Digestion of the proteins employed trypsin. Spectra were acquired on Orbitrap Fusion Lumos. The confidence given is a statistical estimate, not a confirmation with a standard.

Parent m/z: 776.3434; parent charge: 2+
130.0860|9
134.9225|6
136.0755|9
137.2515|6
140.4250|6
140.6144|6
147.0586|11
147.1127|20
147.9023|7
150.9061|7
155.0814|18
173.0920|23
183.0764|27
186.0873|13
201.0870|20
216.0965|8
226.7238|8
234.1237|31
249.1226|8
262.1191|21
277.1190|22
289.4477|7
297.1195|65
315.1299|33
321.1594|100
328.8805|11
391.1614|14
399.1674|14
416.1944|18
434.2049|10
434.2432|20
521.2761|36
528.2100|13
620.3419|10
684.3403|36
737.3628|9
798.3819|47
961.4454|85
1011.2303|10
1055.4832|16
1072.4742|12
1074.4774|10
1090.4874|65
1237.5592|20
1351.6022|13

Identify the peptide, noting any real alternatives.
EANFEYNYSLC[+71.0371]K
Match confidence: 0.90

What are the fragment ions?
y1 at 147.1127, y2 at 321.1594, y3 at 434.2432, y4 at 521.2761, y5 at 684.3403, y6 at 798.3819, y7 at 961.4454, y8 at 1090.4874, y9 at 1237.5592, y10 at 1351.6022, b2 at 201.0870, b3 at 315.1299, y1-NH3 at 130.0860, y8-H2O at 1072.4742, b2-H2O at 183.0764, b3-H2O at 297.1195, a2 at 173.0920, internal AN at 186.0873, internal NF-CO at 234.1237, internal FE-CO at 249.1226, internal NF at 262.1191, internal FE at 277.1190, internal NFE at 391.1614, internal YNYS at 528.2100, immonium Y at 136.0755

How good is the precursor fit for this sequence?
The m/z calculates to 776.3428, so the error is +0.7 ppm.

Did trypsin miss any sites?
Missed sites: 0.